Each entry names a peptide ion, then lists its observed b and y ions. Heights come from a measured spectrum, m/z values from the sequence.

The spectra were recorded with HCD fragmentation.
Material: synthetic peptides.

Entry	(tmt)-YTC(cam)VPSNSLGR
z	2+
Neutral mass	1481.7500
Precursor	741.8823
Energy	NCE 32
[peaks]
753.380 <100> b4
730.384 <88> y7
1090.531 <75> y10
393.234 <50> b1
654.312 <50> b3
175.119 <38> y1
494.281 <25> b2
989.483 <25> y9
829.453 <12> y8
1051.508 <12> b7
1138.540 <12> b8
1308.646 <12> b10
END

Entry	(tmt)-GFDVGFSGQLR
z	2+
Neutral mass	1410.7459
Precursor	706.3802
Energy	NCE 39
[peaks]
549.287 <100> b3
863.473 <76> y8
175.119 <53> y1
705.377 <44> b5
852.445 <24> b6
287.192 <21> b1
648.355 <21> b4
764.405 <21> y7
1124.557 <17> b9
1125.569 <14> y10
978.500 <13> y9
434.260 <12> b2
996.499 <12> b8
939.477 <10> b7
288.203 <8> y2
707.383 <8> y6
473.283 <7> y4
560.315 <6> y5
416.262 <2> y3
489.754 <2> y9 2+
END

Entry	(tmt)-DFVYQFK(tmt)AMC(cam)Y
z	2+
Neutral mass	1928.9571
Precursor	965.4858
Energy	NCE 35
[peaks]
345.197 <100> b1
492.266 <89> b2
591.334 <82> b3
729.413 <66> b8 2+
693.895 <64> b7 2+
882.456 <46> b5
754.397 <42> b4
794.934 <29> b9 2+
1048.516 <27> y6
901.447 <26> y5
1029.524 <18> b6
1176.574 <14> y7
1339.638 <14> y8
342.112 <12> y2
182.081 <5> y1
1438.706 <3> y9
END

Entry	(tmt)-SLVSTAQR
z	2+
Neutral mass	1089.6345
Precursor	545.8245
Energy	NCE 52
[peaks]
430.286 <100> b2
175.119 <80> y1
317.202 <74> b1
529.355 <47> b3
616.387 <29> b4
562.294 <8> y5
303.178 <7> y2
374.215 <6> y3
661.363 <6> y6
475.262 <4> y4
717.434 <4> b5
END

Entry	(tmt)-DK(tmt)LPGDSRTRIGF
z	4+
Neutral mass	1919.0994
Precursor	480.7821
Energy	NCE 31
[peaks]
418.741 <100> y7 2+
542.824 <65> b6 2+
408.273 <4> b3 2+
166.086 <1> y1
223.108 <1> y2
351.731 <1> b2 2+
END

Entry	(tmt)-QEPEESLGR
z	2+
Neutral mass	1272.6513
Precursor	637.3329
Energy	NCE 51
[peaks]
487.271 <100> b2
358.229 <89> b1
175.119 <76> y1
432.257 <36> y4
713.367 <34> b4
787.394 <32> y7
561.299 <21> y5
232.140 <19> y2
842.409 <16> b5
345.224 <12> y3
584.324 <8> b3
690.342 <4> y6
929.441 <3> b6
916.437 <2> y8
END